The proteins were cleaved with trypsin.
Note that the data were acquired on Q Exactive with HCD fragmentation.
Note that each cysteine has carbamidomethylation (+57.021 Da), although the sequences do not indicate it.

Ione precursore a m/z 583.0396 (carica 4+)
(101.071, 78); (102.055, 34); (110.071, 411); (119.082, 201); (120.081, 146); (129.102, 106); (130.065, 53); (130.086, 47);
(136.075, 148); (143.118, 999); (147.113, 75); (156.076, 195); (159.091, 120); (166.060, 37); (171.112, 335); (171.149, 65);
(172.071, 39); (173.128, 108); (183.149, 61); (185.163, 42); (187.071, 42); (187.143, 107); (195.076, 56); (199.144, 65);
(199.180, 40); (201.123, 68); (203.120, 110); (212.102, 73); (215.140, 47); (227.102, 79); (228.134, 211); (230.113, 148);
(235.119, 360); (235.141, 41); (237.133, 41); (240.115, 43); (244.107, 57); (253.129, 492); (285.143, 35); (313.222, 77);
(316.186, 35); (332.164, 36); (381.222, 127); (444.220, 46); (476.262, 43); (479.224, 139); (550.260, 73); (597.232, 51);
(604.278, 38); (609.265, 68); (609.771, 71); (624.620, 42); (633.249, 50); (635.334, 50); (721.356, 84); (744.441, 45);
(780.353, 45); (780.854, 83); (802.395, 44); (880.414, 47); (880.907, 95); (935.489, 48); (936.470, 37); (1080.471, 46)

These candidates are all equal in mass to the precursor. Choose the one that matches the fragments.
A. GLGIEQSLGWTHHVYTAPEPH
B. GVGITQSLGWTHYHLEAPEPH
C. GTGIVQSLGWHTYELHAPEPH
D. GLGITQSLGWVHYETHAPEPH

It's D: GLGITQSLGWVHYETHAPEPH. b and y ions matched: 7 for A, 5 for B, 5 for C and 11 for D.

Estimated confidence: confident
Fragment matches:
- 143.12: a2
- 253.13: y2
- 110.07: Imm-H
- 235.12: y2-H2O
- 171.11: b2
- 228.13: b3
- 156.08: y1
- 230.11: int. TQ
- 136.08: Imm-Y
- 479.22: y4
- 159.09: Imm-W
- 173.13: int. SL-CO
- 187.14: int. IT-CO
- 780.85: y13++ M+1
- 227.10: int. PE
- 101.07: Imm-Q
- 212.10: int. TQ-H2O
- 550.26: y5
- 609.77: y10++ M+1
- 201.12: int. SL
- 609.27: y10++
- 244.11: int. GW
- 215.14: int. IT
- 880.41: y15++
- 1080.47: y9
- 444.22: int. SLGW
- 780.35: y13++
- 240.12: y4++
- 237.13: int. VH
- 102.06: Imm-E